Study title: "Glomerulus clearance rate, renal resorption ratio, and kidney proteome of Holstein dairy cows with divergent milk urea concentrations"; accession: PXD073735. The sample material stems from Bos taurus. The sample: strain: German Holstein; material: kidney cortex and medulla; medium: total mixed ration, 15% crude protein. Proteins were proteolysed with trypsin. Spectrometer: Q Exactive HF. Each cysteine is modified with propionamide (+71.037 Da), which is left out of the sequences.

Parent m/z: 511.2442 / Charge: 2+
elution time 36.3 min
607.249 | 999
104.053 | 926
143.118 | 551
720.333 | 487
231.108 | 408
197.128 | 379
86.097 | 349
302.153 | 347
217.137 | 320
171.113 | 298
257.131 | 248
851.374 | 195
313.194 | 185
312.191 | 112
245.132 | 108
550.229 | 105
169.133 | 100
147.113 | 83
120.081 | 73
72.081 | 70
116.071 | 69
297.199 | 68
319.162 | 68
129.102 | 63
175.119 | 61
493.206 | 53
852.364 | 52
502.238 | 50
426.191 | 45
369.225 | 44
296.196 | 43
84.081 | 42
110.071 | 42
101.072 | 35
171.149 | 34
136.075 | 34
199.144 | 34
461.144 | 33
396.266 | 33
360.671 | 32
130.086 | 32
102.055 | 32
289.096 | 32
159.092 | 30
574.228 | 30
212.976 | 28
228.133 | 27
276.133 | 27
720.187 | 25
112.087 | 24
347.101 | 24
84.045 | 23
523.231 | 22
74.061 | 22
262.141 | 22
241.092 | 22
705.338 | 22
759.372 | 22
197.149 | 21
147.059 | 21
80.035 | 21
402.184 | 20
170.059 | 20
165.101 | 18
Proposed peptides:
- GLMLGGCGDK	0.99
Modified residues: only the fixed ones | Mass error: +0.6 ppm | Matched intensity: 67% | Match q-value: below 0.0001 | Protein: 4-aminobutyrate aminotransferase, mitochondrial (ABAT, F1MFB7) | Residues: 472-481 | Precursor neutral mass: 1020.474 Da | Residues the ladder does not order: G1-L2
Fragment annotation: immonium K-NH3 84.081 | immonium L/I 86.097 | immonium M 104.053 | y1-H2O 129.102 | y1-NH3 130.086 | a2 143.118 | y1 147.113 | b2 171.113 | internal LM-CO 217.137 | internal LGG 228.133 | internal LM 245.132 | y2 262.141 | internal GGC 289.096 | b3 302.153 | y3 319.162 | internal CGD 347.101 | y7²⁺ 360.671 | y8²⁺ 426.191 | y4 493.206 | p-H2O²⁺ 502.238 | y5 550.229 | y6 607.249 | y7 720.333 | y8 851.374